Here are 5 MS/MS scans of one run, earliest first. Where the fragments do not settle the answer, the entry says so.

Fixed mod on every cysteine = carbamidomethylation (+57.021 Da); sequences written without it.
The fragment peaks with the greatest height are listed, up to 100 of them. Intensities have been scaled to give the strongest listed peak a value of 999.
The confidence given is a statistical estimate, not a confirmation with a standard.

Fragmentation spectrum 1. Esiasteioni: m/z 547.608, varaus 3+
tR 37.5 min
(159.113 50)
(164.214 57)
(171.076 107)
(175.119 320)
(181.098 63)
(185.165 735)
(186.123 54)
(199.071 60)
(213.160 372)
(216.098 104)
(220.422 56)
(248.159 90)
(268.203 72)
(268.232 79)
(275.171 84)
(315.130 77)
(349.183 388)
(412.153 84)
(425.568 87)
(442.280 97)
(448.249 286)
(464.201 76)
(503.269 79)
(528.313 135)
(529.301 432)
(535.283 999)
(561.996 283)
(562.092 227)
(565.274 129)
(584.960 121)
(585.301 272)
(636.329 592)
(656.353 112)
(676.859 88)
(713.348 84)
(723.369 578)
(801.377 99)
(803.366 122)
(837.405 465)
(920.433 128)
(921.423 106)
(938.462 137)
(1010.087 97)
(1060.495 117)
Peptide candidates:
#1 VLGSSTSATNSTSVSSR	99%
Fragment annotation: 175.119: y1, 349.183: y3, 448.249: y4, 535.283: y5, 636.329: y6, 723.369: y7, 837.405: y8, 938.462: y9, 213.160: b2, 920.433: y9-H2O, 921.423: y9-NH3, 185.165: a2, 216.098: int TN

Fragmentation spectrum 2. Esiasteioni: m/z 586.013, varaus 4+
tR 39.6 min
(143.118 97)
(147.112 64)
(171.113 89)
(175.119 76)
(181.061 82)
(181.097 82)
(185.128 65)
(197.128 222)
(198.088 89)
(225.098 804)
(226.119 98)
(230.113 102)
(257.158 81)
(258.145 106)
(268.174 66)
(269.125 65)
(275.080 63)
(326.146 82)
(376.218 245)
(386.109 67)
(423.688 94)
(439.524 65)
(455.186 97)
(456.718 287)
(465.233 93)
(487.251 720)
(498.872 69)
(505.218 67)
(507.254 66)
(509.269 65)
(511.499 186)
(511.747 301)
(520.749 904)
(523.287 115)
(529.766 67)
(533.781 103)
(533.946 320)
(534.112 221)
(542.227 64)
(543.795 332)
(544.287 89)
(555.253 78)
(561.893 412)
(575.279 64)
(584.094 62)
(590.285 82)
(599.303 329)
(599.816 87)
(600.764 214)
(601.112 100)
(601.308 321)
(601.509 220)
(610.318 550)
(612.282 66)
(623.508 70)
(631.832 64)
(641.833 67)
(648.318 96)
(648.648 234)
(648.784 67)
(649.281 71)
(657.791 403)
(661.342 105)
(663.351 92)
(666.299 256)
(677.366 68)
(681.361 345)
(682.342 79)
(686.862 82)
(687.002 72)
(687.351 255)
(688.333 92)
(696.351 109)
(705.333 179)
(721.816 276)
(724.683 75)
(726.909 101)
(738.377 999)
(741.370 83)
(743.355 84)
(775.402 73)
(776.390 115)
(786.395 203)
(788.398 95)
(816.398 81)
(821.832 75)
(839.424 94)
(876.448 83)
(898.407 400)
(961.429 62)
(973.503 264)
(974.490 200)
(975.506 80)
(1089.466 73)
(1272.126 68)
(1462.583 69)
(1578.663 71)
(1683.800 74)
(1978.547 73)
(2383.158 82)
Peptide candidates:
#1 SHTGERPFQCNQCGASFTQK with an M+1 precursor	90%
Fragment annotation: 147.112: y1, 376.218: y3, 523.287: y4, 610.318: y5, 681.361: y6, 738.377: y7, 898.407: y8, 225.098: b2, 326.146: b3, 456.718: b8++, 520.749: b9++, 600.764: b10++, 657.791: b11++, 721.816: b12++, 257.158: y2-H2O, 258.145: y2-NH3, 663.351: y6-H2O, 511.747: b9-H2O++, 648.784: b11-H2O++, 821.832: b14-NH3++, 649.281: b11-H2O++ 13C

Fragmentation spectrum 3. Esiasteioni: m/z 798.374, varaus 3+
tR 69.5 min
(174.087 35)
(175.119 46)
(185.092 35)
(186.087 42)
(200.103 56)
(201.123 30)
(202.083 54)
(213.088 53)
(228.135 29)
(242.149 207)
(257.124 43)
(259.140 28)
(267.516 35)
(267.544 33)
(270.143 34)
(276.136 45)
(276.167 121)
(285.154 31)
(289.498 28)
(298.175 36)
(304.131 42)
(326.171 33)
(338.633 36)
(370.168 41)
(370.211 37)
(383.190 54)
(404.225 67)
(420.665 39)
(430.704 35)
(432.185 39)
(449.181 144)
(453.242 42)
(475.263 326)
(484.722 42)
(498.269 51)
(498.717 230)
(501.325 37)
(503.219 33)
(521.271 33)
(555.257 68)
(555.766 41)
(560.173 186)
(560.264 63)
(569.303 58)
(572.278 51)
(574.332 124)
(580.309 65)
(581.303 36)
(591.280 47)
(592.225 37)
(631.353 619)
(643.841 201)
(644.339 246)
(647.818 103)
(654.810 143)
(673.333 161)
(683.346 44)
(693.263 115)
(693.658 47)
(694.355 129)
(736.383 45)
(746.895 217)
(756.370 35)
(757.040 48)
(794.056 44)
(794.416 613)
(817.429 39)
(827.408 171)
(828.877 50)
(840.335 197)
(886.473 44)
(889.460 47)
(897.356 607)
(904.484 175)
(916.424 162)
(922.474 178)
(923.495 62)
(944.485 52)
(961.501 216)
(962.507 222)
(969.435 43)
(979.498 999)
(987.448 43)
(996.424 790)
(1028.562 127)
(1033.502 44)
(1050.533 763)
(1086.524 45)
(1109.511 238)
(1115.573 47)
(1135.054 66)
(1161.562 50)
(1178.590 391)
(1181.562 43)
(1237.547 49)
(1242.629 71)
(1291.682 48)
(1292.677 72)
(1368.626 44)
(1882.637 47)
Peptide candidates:
#1 (+42.01)-M(+15.99)GYQCTFGVLQAGQYGVAQTR	99%
Fragment annotation: 175.119: y1, 276.167: y2, 404.225: y3, 475.263: y4, 574.332: y5, 631.353: y6, 794.416: y7, 922.474: y8, 979.498: y9, 1050.533: y10, 1178.590: y11, 1291.682: y12, 259.140: y2-NH3, 1033.502: y10-NH3, 1161.562: y11-NH3, 228.135: int GVA, 257.124: int QAG, 370.211: int LQAG, 1292.677: y12 13C

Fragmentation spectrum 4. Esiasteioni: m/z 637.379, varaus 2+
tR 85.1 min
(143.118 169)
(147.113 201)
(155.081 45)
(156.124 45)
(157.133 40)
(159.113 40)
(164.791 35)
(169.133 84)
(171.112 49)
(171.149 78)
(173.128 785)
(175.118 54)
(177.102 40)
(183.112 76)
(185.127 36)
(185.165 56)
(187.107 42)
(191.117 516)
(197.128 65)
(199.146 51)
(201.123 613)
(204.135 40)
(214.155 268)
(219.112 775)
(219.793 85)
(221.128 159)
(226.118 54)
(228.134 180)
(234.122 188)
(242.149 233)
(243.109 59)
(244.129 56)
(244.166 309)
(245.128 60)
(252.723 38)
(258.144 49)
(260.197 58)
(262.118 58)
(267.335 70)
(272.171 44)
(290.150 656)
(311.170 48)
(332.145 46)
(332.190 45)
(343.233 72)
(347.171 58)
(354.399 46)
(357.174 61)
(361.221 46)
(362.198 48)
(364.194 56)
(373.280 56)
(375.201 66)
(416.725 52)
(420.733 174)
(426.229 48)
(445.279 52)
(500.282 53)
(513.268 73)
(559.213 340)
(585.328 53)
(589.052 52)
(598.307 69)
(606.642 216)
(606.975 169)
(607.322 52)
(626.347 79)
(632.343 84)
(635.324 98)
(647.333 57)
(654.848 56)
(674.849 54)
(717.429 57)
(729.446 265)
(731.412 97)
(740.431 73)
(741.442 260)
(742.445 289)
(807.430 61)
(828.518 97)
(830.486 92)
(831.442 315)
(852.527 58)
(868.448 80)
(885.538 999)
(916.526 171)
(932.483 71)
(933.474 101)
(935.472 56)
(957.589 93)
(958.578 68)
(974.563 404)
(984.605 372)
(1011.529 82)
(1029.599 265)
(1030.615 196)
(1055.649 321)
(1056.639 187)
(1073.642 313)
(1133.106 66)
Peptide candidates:
#1 AFAVGVQ(+0.98)QVLLK	60%
#2 AFAVGVQQ(+0.98)VLLK	40%
Fragment annotation for the first candidate: 147.113: y1, 260.197: y2, 373.280: y3, 729.446: y6, 828.518: y7, 885.538: y8, 984.605: y9, 1055.649: y10, 219.112: b2, 290.150: b3, 191.117: a2, 228.134: int AVG, 357.174: int VQ(+0.98)Q, 375.201: int FAVG

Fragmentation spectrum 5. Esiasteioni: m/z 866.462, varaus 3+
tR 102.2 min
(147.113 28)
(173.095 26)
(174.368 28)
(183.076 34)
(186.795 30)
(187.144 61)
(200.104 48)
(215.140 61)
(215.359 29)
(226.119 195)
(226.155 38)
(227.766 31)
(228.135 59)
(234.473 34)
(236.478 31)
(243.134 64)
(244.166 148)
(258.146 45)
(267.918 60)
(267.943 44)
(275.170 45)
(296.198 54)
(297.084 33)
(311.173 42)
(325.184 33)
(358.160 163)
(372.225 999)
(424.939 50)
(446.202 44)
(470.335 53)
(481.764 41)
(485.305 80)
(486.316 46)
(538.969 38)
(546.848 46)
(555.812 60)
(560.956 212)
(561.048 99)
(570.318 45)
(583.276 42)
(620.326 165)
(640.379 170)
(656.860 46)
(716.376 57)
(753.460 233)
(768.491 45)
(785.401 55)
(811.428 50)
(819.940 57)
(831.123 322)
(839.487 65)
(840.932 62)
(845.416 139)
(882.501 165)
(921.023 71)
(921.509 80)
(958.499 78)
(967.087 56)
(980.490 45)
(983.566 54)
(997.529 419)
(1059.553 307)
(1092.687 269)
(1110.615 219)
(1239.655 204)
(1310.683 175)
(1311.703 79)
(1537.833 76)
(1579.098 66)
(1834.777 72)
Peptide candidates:
#1 RIQEIIEDLEAQVTLECAIPQK with an M+1 precursor	90%
Fragment annotation: 147.113: y1, 275.170: y2, 372.225: y3, 485.305: y4, 716.376: y6, 845.416: y7, 958.499: y8, 1059.553: y9, 640.379: b5, 753.460: b6, 882.501: b7, 997.529: b8, 1110.615: b9, 555.812: b9++, 1239.655: b10, 620.326: b10++, 1310.683: b11, 1537.833: b13, 819.940: b14++, 258.146: y2-NH3, 980.490: b8-NH3, 811.428: b14-NH3++, 187.144: int TL-CO, 200.104: int AQ, 215.140: int TL, 226.119: int PQ, 228.135: int QV, 243.134: int EI, 358.160: int IED

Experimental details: The sample originates from Homo sapiens. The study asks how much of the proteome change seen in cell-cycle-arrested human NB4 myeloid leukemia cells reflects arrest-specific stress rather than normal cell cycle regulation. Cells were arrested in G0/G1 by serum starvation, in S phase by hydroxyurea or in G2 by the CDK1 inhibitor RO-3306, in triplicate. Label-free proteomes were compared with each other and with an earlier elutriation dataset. Experimental condition: strain: NB4; material: cells; medium: RPMI-1640; method: label-free nanoLC-MS/MS, Q Exactive, Top10 HCD. The digest was prepared with trypsin. Fragmentation | HCD.